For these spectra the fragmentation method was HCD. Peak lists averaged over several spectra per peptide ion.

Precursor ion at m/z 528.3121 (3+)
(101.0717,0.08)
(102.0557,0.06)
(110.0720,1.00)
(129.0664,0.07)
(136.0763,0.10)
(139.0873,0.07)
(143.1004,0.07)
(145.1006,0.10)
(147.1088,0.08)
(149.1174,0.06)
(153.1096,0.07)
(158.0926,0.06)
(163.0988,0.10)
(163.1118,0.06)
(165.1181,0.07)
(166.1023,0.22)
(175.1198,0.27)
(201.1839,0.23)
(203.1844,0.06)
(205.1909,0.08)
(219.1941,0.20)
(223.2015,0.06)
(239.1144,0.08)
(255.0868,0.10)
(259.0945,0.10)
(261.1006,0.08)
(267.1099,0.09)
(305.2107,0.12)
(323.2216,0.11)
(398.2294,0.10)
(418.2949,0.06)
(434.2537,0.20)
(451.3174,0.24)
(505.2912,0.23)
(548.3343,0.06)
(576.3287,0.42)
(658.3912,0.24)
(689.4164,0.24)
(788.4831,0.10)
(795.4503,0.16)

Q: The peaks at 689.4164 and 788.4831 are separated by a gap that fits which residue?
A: The spacing of 99.0667 matches valine (V), whose residue mass is 99.0684.

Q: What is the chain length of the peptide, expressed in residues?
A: Number of residues: 12.

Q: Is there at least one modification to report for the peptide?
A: Yes, the following: an iTRAQ 8-plex tag on the N-terminus.

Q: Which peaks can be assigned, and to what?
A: 110.0720 = immonium H, 576.3287 = b3, 175.1198 = y1, 689.4164 = b4, 658.3912 = y6, 505.2912 = b2, 434.2537 = b1, 795.4503 = y7, 305.2107 = cleaved tag, 398.2294 = y7^2+, 788.4831 = b5, 267.1099 = internal HE, 239.1144 = internal HE-CO, 102.0557 = immonium E, 158.0926 = y1-NH3, 548.3343 = a3

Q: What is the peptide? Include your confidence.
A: (itraq8)-EAALVHEALVAR (almost certain)